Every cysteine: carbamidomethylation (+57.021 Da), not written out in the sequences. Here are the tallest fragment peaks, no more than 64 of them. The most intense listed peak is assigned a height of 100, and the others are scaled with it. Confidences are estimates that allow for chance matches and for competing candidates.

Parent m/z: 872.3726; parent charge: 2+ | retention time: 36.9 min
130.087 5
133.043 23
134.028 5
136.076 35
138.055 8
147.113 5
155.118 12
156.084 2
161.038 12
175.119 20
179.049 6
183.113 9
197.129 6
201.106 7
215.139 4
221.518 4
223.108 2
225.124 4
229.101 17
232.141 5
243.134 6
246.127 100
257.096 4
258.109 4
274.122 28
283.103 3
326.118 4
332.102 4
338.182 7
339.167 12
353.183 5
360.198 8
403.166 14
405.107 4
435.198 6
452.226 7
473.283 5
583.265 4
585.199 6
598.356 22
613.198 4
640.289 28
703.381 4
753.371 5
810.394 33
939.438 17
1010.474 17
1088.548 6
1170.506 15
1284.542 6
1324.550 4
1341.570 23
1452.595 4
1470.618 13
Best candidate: CLEGNCAEGLGMNYR (0.90)
Mods: only the fixed ones | Error: +7.6 ppm | Share of listed intensity explained: 69% | Bonds covered: 13 of 14 | Protein match: Prothrombin (F2, F7BFJ1) | Position in protein: 104-118 | Organism: Equus caballus | Order not shown by the fragments: C1-L2
Peak identities:
130.087 5 ?
133.043 23 a1+
134.028 5 ?
136.076 35 imm Y
138.055 8 ?
147.113 5 ?
155.118 12 ?
156.084 2 ?
161.038 12 ?
175.119 20 y1+
179.049 6 ?
183.113 9 ?
197.129 6 ?
201.106 7 ?
215.139 4 int LE-CO
221.518 4 ?
223.108 2 ?
225.124 4 int LE-H2O
229.101 17 ?
232.141 5 ?
243.134 6 int LE
246.127 100 a2+
257.096 4 ?
258.109 4 int AEG
274.122 28 b2+
283.103 3 ?
326.118 4 ?
332.102 4 int GNC
338.182 7 y2+
339.167 12 ?
353.183 5 ?
360.198 8 ?
403.166 14 b3+
405.107 4 ?
435.198 6 y3-NH3+
452.226 7 y3+
473.283 5 ?
583.265 4 y4+
585.199 6 ?
598.356 22 ?
613.198 4 ?
640.289 28 y5+
703.381 4 ?
753.371 5 y6+
810.394 33 y7+
939.438 17 y8+
1010.474 17 y9+
1088.548 6 ?
1170.506 15 y10+
1284.542 6 y11+
1324.550 4 y12-NH3+
1341.570 23 y12+
1452.595 4 y13-H2O+
1470.618 13 y13+

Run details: The sample is from Equus caballus. Sample conditions: material: synovial fluid; health: osteochondrosis; extract: ProteoMiner low-abundance protein enrichment, on-bead tryptic digest. The sample was digested using trypsin. The spectra were recorded on Q Exactive.